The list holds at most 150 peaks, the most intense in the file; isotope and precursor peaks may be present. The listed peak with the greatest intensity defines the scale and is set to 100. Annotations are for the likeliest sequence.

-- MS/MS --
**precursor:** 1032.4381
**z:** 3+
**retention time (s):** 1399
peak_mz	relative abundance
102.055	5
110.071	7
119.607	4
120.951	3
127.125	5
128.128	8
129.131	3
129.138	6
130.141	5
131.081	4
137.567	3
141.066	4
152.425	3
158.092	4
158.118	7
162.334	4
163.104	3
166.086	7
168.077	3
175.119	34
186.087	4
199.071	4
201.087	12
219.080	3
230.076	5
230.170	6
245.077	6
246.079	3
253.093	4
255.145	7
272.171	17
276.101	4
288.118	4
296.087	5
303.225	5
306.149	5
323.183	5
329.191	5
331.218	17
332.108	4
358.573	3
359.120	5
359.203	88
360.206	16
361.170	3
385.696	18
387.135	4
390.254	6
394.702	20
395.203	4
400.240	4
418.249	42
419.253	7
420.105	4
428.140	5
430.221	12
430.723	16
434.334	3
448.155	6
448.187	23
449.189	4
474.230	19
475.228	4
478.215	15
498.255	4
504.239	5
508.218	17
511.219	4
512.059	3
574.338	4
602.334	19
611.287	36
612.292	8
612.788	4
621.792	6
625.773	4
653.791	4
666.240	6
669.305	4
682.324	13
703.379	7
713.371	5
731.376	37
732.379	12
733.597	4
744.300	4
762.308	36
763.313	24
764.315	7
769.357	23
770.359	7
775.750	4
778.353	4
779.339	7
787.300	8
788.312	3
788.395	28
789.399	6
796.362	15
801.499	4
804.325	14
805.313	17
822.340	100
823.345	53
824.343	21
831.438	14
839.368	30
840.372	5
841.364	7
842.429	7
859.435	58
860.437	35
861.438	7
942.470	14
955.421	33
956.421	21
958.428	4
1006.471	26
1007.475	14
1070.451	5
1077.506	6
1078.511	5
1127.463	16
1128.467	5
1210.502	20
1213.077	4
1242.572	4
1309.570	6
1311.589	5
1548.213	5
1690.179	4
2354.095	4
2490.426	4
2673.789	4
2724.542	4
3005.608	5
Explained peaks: 822.340: y16-17(2+), 359.203: y3, 859.435: b7, 418.249: b2, 731.376: b5, 611.287: y5, 860.437: b7 13C, 175.119: y1, 955.421: y9, 788.395: b6, 1006.471: b8, 769.357: y7, 956.421: y9 13C, 1210.502: y12-64, 602.334: b4, 474.230: y4, 331.218: b1, 272.171: y2, 1127.463: y11, 360.206: y3 13C, 478.215: y9(2+), 831.438: a7, 1007.475: b8 13C, 942.470: b8-64, 682.324: y6, 732.379: b5 13C, 201.087: int AE, 128.128: tag reporter, 612.292: y5 13C, 703.379: a5, 419.253: b2 13C, 110.071: immonium H, 770.359: y7 13C, 861.438: b7 13C2, 255.145: y2-17, 230.170: intact tag, 129.138: tag reporter, 789.399: b6 13C, 390.254: a2, 1309.570: y13-64, 1077.506: b9, 245.077: int DE, 1128.467: y11 13C, 359.120: int NDE, 303.225: a1, 306.149: y5(2+), 102.055: immonium E, 130.141: tag reporter, 1078.511: b9 13C, 230.076: int ND, 127.125: tag reporter, 1070.451: y10, 713.371: b5-18, 186.087: int AN, 400.240: b2-18, 332.108: int DES, 1242.572: b11-64, 253.093: int HD, 288.118: int ESA, 276.101: int GAM(ox), 574.338: a4, 475.228: y4 13C, 158.092: y1-17, 219.080: int AM(ox), 129.131: tag reporter
Matches: {"(tmt)-TSPSEGAM(ox)ANDESAEVM(ox)GDGESAHDSPR": "99%"}
Modified residues: a TMT 6/10/11-plex tag on the N-terminus, oxidation on M8 and oxidation on M17
Calculated monoisotopic mass: 3094.2931 Da
Intensity explained: 63%
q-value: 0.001
Protein match: GTPase-activating protein and VPS9 domain-containing protein 1 (Gapvd1, Q6PAR5)
Taxon: Mus musculus
Precursor neutral mass: 3094.292 Da

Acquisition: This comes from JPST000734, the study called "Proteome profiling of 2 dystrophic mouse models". Taxonomy: Mus musculus. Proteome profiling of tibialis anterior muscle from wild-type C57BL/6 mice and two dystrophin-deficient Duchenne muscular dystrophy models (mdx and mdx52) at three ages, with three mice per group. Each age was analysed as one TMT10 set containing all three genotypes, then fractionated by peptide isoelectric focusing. Recorded for this sample: strain: C57BL/6 background; material: tibialis anterior muscle; health: mixed: healthy and Duchenne muscular dystrophy models; time: 16 weeks of age; multiplexed genotypes: wild type, mdx, mdx52 (3 mice each); fraction: IEF fraction 09. For digestion, trypsin was used. Recorded with HCD fragmentation (instrument: Q Exactive).